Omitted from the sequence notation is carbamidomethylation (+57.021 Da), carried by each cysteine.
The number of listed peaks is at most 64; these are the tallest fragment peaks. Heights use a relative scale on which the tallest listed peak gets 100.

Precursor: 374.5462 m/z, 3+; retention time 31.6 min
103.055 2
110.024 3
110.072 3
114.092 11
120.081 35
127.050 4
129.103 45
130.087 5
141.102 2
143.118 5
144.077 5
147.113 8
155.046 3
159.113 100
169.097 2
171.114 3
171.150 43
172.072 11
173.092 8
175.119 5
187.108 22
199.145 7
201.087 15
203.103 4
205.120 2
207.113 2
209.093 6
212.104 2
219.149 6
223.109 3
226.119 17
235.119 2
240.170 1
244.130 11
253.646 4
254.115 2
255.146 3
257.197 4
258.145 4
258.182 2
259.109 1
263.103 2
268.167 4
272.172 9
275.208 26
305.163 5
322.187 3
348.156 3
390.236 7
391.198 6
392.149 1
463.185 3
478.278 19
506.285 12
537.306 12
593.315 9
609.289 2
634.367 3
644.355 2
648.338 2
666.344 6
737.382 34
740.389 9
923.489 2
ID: VVSVAEFDKK [secure]
Modifications: none
Molecular formula: C51H84N12O16
Theoretical neutral mass: 1120.6128 Da
Mass error: +3.5 ppm
Matched intensity: 46%
Cleavages seen: 7 of 9
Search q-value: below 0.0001
Protein match: Glutamate dehydrogenase (gluD, A0A0B7GUB4)
Protein positions: 238-247
Order not fixed by the main ion series: S3-V4
Assignments:
- y1, 147.11
- y2, 275.21
- y3, 390.24
- y4, 537.31
- y5, 666.34
- y6, 737.38
- y8, 923.49
- b2, 199.15
- y1-18, 129.10
- y1-17, 130.09
- y2-18, 257.20
- y3-17^2, 187.11
- y5-18, 648.34
- b3-18, 268.17
- a2, 171.15
- a3, 258.18
- internal-SVA, 258.15
- internal-AEF, 348.16
- internal-FDK, 391.20
- internal-EFD, 392.15
- internal-AEFD, 463.19
- immonium F, 120.08

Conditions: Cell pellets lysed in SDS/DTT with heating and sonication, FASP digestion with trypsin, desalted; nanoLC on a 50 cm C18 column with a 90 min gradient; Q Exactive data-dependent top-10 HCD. The sample: material: cell pellet. Peptides were generated by digestion with trypsin. Analysis was carried out on Q Exactive.